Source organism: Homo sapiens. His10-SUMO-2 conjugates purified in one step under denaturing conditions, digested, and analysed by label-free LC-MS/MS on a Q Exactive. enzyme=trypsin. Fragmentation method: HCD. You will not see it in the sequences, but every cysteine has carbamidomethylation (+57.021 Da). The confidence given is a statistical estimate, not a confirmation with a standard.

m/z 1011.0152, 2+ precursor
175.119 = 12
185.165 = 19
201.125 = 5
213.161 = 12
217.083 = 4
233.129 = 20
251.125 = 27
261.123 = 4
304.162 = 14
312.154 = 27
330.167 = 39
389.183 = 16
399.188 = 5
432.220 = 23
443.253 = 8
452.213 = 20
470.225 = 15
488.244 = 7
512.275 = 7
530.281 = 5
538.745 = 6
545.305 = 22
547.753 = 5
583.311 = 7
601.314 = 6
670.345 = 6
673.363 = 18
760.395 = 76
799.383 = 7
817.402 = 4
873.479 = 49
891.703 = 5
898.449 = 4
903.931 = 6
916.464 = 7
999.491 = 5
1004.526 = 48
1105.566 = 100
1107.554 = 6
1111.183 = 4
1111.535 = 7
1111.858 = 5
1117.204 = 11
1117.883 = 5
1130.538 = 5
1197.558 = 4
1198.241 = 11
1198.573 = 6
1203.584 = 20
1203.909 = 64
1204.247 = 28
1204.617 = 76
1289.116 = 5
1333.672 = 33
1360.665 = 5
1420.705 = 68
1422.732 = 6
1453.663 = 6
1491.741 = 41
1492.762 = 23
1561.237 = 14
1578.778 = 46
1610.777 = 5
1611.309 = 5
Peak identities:
175.12 → y1
304.16 → y2
432.22 → y3
545.31 → y4
673.36 → y5
760.40 → y6
873.48 → y7
1004.53 → y8
1105.57 → y9
1333.67 → y11
1420.71 → y12
1491.74 → y13
1578.78 → y14
201.13 → b2
330.17 → b3
443.25 → b4
530.28 → b5
601.31 → b6
817.40 → b8
916.46 → b9
312.15 → b3-H2O
512.28 → b5-H2O
583.31 → b6-H2O
670.35 → b7-H2O
799.38 → b8-H2O
898.45 → b9-H2O
999.49 → b10-H2O
1130.54 → b11-H2O
217.08 → int SE
Peptide matches:
* LSELSASEVTMLSQLQER	secure
Formula: C84H145N23O32S
Calculated mass: 2020.0147 Da
Share of listed intensity explained: 59%
Cleavages seen: 16 of 17
Source protein: Zinc finger protein GLI2 (GLI2, P10070)
Species: Homo sapiens
Neutral mass: 2020.016 Da
Order not shown by the fragments: L1-S2